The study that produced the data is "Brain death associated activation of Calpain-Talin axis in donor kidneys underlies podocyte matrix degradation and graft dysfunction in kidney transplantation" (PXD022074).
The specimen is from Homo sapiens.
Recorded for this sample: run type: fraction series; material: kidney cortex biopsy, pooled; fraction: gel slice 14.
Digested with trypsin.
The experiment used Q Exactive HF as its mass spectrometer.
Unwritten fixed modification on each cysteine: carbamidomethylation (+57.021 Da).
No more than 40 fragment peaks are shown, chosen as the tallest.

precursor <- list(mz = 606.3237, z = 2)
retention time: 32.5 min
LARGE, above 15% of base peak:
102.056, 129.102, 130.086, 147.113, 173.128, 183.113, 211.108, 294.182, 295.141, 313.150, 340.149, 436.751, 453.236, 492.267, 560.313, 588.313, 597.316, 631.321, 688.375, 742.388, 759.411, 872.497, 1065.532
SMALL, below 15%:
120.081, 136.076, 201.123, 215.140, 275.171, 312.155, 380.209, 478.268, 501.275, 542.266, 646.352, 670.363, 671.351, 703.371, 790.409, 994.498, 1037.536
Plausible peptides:
1) [-17.0265]-QVEIAQREGAK | 99%
Modified residues: cyclisation to pyroglutamate on the N-terminus
Bonds covered: 8 of 10
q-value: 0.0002
Source protein: Argininosuccinate synthase (ASS1, P00966)
Position in protein: 102-112
Organism: Homo sapiens
Precursor neutral mass: 1210.633 Da
Residues whose order the peaks leave open: Q1-V2, R7-E8
Ion assignments:
ion	m/z
E immonium	102.056
y1-H2O+	129.102
y1-NH3+	130.086
y1+	147.113
a2+	183.113
y2-NH3+	201.123
b2+	211.108
y3+	275.171
a3+	312.155
b3+	340.149
y7++	380.209
y8++	436.751
b4+	453.236
y9-H2O++	492.267
y9++	501.275
y5+	560.313
p-H2O++	597.316
y6-H2O+	670.363
y6-NH3+	671.351
y6+	688.375
y7-NH3+	742.388
y7+	759.411
y8+	872.497
b9+	994.498
a10+	1037.536
b10+	1065.532